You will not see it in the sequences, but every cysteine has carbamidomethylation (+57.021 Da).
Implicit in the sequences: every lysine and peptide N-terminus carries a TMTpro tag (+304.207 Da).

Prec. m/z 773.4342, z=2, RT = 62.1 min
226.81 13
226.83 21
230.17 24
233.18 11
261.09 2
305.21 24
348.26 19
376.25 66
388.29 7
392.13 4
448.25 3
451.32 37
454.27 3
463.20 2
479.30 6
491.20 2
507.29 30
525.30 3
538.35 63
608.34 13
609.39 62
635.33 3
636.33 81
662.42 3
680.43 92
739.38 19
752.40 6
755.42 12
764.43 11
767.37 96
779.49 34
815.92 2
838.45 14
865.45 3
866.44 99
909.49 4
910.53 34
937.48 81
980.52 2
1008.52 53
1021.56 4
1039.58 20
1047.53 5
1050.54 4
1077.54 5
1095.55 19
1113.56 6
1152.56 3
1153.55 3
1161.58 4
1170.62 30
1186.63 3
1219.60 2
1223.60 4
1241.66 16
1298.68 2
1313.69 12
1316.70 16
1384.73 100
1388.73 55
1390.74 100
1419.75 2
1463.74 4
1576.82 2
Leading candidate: AMEMVAASK (0.99)
Modified residues: only the fixed ones
Elemental formula: C54[13C]14H118N12[15N]4O19S2
Theoretical neutral mass: 1544.8552 Da
Error: -0.9 ppm
Matched intensity: 69%
Bonds covered: 8 of 8
Fragment assignments: 261.09 internal-ME, 305.21 tag ion, 348.26 a(1), 376.25 b(1), 392.13 internal-MEM, 451.32 y(1), 479.30 a(2), 491.20 internal-MEMV, 507.29 b(2), 538.35 y(2), 608.34 a(3), 609.39 y(3), 636.33 b(3), 662.42 y(4)-H2O, 680.43 y(4), 739.38 a(4), 764.43 prec-H2O^2+, 767.37 b(4), 779.49 y(5), 838.45 a(5), 866.44 b(5), 909.49 a(6), 910.53 y(6), 937.48 b(6), 980.52 a(7), 1008.52 b(7), 1021.56 y(7)-H2O, 1039.58 y(7), 1077.54 b(8)-H2O, 1095.55 b(8), 1170.62 y(8)

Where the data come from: The digesting enzyme was trypsin. Instrument for these spectra: Orbitrap Fusion Lumos.